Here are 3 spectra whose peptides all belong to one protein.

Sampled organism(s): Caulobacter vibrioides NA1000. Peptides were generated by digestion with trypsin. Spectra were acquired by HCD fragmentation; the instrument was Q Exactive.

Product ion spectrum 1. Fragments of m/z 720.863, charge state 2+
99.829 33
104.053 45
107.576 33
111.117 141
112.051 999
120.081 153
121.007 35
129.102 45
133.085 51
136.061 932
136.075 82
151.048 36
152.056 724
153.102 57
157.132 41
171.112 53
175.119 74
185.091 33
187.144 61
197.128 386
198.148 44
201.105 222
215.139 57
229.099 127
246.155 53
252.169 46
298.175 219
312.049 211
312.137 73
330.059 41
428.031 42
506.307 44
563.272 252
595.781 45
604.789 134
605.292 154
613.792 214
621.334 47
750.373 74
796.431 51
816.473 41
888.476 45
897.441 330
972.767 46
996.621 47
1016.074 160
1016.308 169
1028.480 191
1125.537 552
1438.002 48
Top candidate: LTTPMFEDLFAR
ID confidence: very strong, 99%
Peak labels: imm M = 104.05; imm F = 120.08; y1 = 175.12; a2 = 187.14; b2-H2O = 197.13; b2 = 215.14; y2 = 246.16; b3-H2O = 298.18; y4 = 506.31; y9++ = 563.27; y10-H2O++ = 604.79; y10-H2O++ iso1 = 605.29; y10++ = 613.79; y5 = 621.33; y6 = 750.37; y7 = 897.44; y8 = 1028.48; y9 = 1125.54

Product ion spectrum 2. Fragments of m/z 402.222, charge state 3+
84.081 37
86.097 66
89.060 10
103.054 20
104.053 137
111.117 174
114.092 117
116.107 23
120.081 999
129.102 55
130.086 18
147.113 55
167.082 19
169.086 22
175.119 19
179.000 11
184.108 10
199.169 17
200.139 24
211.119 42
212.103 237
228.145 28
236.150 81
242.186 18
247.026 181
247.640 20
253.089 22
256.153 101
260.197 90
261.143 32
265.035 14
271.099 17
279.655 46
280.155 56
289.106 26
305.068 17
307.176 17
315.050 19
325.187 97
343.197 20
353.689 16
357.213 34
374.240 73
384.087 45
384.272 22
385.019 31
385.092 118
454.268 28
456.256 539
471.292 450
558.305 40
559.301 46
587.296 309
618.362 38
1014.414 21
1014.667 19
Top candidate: ARLDMFPNLK
ID confidence: very strong, 99%
Peak labels: imm K-NH3 = 84.08; imm L/I = 86.10; imm M = 104.05; imm F = 120.08; y1-H2O = 129.10; y1-NH3 = 130.09; y1 = 147.11; int PN-CO = 184.11; b2-NH3 = 211.12; int PN = 212.10; b2 = 228.15; y4++ = 236.15; y2-H2O = 242.19; y2 = 260.20; int PNL = 325.19; y3-NH3 = 357.21; y3 = 374.24; y4-NH3 = 454.27; b4 = 456.26; y4 = 471.29; y9-H2O++ = 558.31; a5 = 559.30; b5 = 587.30; y5 = 618.36

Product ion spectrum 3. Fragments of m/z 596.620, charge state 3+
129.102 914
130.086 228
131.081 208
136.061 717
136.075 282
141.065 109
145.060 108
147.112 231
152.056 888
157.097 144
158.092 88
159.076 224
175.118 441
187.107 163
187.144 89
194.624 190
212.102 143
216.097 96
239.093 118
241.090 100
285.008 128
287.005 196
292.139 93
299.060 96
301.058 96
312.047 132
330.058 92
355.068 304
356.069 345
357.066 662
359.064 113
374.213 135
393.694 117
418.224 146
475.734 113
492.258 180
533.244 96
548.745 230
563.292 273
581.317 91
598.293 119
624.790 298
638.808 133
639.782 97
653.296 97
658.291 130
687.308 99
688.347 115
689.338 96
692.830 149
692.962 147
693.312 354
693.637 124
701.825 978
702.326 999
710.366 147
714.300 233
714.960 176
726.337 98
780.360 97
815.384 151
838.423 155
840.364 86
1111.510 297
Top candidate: ASAGVPGHGSEFQAGPYR
ID confidence: very strong, 98%
Peak labels: a2 = 131.08; imm Y = 136.08; b2-H2O = 141.07; y1-NH3 = 158.09; b2 = 159.08; y1 = 175.12; b3-H2O = 212.10; int SAG = 216.10; int PGH = 292.14; y4 = 492.26; y5 = 563.29; y11++ = 624.79; y12++ = 653.30; y13-H2O++ = 692.83; y13-NH3++ = 693.31; y13++ = 701.83; y13++ iso1 = 702.33; y16++ = 815.38; y7 = 838.42; y10 = 1111.51

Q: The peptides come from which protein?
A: Type-5 uracil-DNA glycosylase (CCNA_01618, A0A0H3C7W0).

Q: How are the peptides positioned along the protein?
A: ARLDMFPNLK (141-150), ASAGVPGHGSEFQAGPYR (171-188), LTTPMFEDLFAR (205-216).

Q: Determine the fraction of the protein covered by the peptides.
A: Coverage = 40/225 residues = 18%.